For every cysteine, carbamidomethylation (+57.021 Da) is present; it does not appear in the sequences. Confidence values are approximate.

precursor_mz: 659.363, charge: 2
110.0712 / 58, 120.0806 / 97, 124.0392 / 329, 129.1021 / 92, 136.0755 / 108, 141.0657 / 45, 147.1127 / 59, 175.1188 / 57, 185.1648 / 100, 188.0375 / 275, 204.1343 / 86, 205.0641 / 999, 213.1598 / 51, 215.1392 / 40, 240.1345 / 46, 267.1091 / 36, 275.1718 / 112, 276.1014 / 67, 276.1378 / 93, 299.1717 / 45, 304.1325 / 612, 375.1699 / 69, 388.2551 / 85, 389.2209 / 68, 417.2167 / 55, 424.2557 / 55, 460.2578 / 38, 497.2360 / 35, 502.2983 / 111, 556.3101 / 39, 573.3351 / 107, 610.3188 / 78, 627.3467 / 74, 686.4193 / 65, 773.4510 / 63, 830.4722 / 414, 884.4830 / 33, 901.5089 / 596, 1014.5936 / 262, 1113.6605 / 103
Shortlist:
1) GM(ox)VIAGSLANLAGK [99%]
Mods: oxidation on M2
Monoisotopic mass: 1316.7122 Da
Cleavages seen: 12 of 13
Observed mass: 1316.711 Da
Stretches of unproven order: G1-M2
Ion assignments: {"y1": 147.1127, "y2": 204.1343, "y3": 275.1718, "y4": 388.2551, "y5": 502.2983, "y6": 573.3351, "y7": 686.4193, "y8": 773.4510, "y9": 830.4722, "y10": 901.5089, "y11": 1014.5936, "y12": 1113.6605, "b2": 205.0641, "b3": 304.1325, "b4": 417.2167, "y1-H2O": 129.1021, "y6-NH3": 556.3101, "y10-NH3": 884.4830, "b2-CH4SO": 141.0657, "b3-CH4SO": 240.1345, "b5-CH4SO": 424.2557, "a3": 276.1378, "a4": 389.2209, "internal VI-CO": 185.1648, "internal VI": 213.1598, "internal LAN": 299.1717}

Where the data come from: Digestion enzyme: trypsin. Acquired on Orbitrap Exploris 480 with HCD.